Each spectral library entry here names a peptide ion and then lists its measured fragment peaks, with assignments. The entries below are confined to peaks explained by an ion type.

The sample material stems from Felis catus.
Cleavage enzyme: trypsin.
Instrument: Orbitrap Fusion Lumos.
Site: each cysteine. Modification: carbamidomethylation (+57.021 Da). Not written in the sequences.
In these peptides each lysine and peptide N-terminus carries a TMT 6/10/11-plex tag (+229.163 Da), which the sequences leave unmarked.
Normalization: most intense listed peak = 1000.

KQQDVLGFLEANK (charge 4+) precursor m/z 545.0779
101.071:43 = immonium Q
102.055:52 = immonium E
120.081:189 = immonium F
230.170:287 = whole tag
243.134:42 = internal LE
376.276:334 = y(1)
473.292:61 = y(2)-NH3
479.790:338 = b(4)^2+
490.319:256 = y(2)
529.324:280 = b(5)^2+
561.356:184 = y(3)
585.865:132 = b(6)^2+
614.377:1000 = b(7)^2+
687.911:599 = b(8)^2+
690.396:125 = y(4)
744.454:154 = b(9)^2+
808.976:86 = b(10)^2+
Probability: 99%

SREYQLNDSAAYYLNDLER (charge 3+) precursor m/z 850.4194
136.075:467 = immonium Y
175.119:275 = y(1)
230.170:1000 = whole tag
301.678:145 = b(3)^2+
417.245:294 = y(3)
447.239:175 = b(5)^2+
560.799:214 = b(7)^2+
585.320:201 = b(3)-NH3
609.809:185 = b(8)-NH3^2+
618.314:900 = b(8)^2+
646.315:261 = y(5)
652.824:149 = b(9)-H2O^2+
661.831:304 = b(9)^2+
688.342:146 = b(10)-H2O^2+
697.348:459 = b(10)^2+
724.356:173 = b(11)-NH3^2+
732.865:341 = b(11)^2+
733.366:366 = b(11)^2+ M+1
759.398:283 = y(6)
814.400:368 = b(12)^2+
876.442:196 = b(5)-NH3
922.462:427 = y(7)
1085.519:239 = y(8)
1156.556:202 = y(9)
1227.601:199 = y(10)
1314.626:228 = y(11)
Probability: 99%